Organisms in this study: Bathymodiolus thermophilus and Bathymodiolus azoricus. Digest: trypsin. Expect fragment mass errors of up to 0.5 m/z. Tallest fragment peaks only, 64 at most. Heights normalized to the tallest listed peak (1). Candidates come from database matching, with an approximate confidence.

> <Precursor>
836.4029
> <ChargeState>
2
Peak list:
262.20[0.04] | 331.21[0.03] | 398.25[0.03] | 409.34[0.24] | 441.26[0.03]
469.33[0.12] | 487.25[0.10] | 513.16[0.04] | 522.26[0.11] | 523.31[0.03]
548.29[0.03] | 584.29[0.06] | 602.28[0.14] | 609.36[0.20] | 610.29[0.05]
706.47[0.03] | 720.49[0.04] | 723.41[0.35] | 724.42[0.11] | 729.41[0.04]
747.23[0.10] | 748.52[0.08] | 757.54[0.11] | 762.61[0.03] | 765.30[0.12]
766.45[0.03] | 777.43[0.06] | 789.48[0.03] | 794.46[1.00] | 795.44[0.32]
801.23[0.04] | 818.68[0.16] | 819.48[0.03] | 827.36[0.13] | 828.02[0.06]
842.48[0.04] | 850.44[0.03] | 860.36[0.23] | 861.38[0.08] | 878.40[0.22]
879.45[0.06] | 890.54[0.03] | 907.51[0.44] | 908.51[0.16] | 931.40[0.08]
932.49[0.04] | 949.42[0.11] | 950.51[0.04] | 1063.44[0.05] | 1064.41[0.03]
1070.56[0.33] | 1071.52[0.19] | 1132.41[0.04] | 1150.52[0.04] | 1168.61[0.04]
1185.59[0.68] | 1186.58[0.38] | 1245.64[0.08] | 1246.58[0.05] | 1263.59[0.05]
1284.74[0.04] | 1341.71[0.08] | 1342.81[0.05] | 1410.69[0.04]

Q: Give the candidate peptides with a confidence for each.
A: ASGDGVDYIANSIFSR
Assignment confidence: secure, 99%
Not ruled out: none

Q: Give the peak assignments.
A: 262.20 [y2], 409.34 [y3], 522.26 [y4], 609.36 [y5], 723.41 [y6], 794.46 [y7], 907.51 [y8], 1070.56 [y9], 1185.59 [y10], 1284.74 [y11], 1341.71 [y12], 757.54 [y14++], 331.21 [b4], 487.25 [b6], 602.28 [b7], 765.30 [b8], 878.40 [b9], 949.42 [b10], 1063.44 [b11], 1150.52 [b12], 1263.59 [b13], 1410.69 [b14], 777.43 [y7-NH3], 890.54 [y8-NH3], 1168.61 [y10-NH3], 748.52 [y14-H2O++], 469.33 [b6-H2O], 747.23 [b8-H2O], 860.36 [b9-H2O], 931.40 [b10-H2O], 1132.41 [b12-H2O], 1245.64 [b13-H2O], 850.44 [a9], 827.36 [precursor-H2O++], 523.31 [y4 M+1], 610.29 [y5 M+1], 724.42 [y6 M+1], 766.45 [b8 M+1], 795.44 [y7 M+1], 861.38 [b9-H2O M+1], 879.45 [b9 M+1], 908.51 [y8 M+1], 932.49 [b10-H2O M+1], 950.51 [b10 M+1], 1064.41 [b11 M+1], 1071.52 [y9 M+1], 1186.58 [y10 M+1], 1342.81 [y12 M+1]

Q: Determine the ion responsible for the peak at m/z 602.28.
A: The ion b7 accounts for m/z 602.28: the first 7 residues (ASGDGVD), charge 1+.

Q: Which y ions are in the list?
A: y2, y3, y4, y5, y6, y7, y8, y9, y10, y11, y12 and y14.